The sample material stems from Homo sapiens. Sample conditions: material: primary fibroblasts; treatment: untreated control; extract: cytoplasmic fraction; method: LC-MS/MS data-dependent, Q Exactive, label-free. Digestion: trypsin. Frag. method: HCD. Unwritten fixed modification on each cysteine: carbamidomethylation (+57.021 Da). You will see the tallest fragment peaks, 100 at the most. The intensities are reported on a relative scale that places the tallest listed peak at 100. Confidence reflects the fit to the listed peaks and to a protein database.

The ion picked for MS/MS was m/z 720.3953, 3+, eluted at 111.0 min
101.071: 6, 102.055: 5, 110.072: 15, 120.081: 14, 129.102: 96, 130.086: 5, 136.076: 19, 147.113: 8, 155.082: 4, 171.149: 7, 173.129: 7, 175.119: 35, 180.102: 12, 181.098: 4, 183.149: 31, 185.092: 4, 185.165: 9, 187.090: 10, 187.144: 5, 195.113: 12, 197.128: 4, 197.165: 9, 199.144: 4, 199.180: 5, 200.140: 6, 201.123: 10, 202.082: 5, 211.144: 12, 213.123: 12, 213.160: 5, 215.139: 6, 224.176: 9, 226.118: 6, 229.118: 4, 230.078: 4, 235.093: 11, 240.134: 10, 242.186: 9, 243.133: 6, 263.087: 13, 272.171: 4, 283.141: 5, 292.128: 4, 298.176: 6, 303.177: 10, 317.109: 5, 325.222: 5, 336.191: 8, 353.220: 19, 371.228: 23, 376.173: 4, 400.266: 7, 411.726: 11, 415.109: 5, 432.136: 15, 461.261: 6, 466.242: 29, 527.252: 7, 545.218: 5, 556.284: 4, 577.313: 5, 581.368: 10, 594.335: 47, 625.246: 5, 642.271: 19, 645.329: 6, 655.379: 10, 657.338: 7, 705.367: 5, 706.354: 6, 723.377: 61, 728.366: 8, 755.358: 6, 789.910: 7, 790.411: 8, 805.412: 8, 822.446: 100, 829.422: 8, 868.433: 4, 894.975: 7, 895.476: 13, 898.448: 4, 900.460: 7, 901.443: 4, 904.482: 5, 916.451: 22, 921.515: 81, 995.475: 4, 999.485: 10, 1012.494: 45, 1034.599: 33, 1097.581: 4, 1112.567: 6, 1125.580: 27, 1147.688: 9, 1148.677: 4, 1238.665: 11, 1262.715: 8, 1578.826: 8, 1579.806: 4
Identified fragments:
ion	m/z
y1	175.12
y2	303.18
y3	466.24
y4	594.34
y5	723.38
y6	822.45
y6++	411.73
y7	921.52
y7++	461.26
y8	1034.60
y9	1147.69
y10	1262.72
y13++	789.91
y15++	894.98
b2	242.19
b3	371.23
b5	581.37
b9	1012.49
b10	1125.58
b11	1238.67
y4-NH3	577.31
y5-H2O	705.37
y5-NH3	706.35
y6-NH3	805.41
y7-NH3	904.48
b2-H2O	224.18
b3-H2O	353.22
b9-NH3	995.48
a10	1097.58
internal VV-CO	171.15
internal IS-CO	173.13
internal PI-CO	183.15
internal LV-CO	185.17
internal VV	199.14
internal IS	201.12
internal SN	202.08
internal PI	211.14
internal LV	213.16
internal LE-CO	215.14
internal DL	229.12
internal ND	230.08
internal LE	243.13
internal YQ	292.13
internal PIS	298.18
internal SND	317.11
internal SNDD	432.14
internal PISNDD	642.27
Q immonium	101.07
E immonium	102.06
Y immonium	136.08
y13++ M+1	790.41
y15++ M+1	895.48
Ranking:
1. KLEPISNDDLLVVEKYQR (confidence 0.99)
Mods: none
Intensity explained: 66%
Bond coverage: 13 of 17
Protein match: Myoferlin (MYOF, Q9NZM1)
Protein's organism: Homo sapiens